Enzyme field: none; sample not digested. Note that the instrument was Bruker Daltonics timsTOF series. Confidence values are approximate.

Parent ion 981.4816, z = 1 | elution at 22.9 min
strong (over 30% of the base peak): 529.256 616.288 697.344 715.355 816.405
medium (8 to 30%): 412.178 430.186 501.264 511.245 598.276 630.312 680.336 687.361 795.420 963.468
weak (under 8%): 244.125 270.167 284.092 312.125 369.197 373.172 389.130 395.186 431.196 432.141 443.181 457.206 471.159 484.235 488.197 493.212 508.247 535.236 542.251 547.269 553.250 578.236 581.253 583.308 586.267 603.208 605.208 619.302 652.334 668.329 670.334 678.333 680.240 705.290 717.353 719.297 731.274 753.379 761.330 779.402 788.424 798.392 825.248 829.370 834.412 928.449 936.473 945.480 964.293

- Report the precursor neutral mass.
  First m/z − 1.00728, then × 1: 980.474 Da.

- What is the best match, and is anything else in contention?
  - GEDKVSVTF, probability 0.99

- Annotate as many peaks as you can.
  244.13 = internal DK, 373.17 = internal EDK, 412.18 = b4-H2O, 430.19 = b4, 431.20 = b4 isotope, 501.26 = a5, 511.25 = b5-H2O, 529.26 = b5, 598.28 = b6-H2O, 616.29 = b6, 687.36 = a7, 697.34 = b7-H2O, 715.36 = b7, 795.42 = y7, 798.39 = b8-H2O, 816.41 = b8, 963.47 = prec-H2O

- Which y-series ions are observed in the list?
  y7.

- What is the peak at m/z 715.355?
  The ion b7 gives the peak at m/z 715.355; it corresponds to the first 7 residues (GEDKVSV), charge 1+.

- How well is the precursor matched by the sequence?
  Calculated m/z: 981.4888; error: -7.3 ppm.

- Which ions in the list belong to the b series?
  b4, b5, b6, b7 and b8.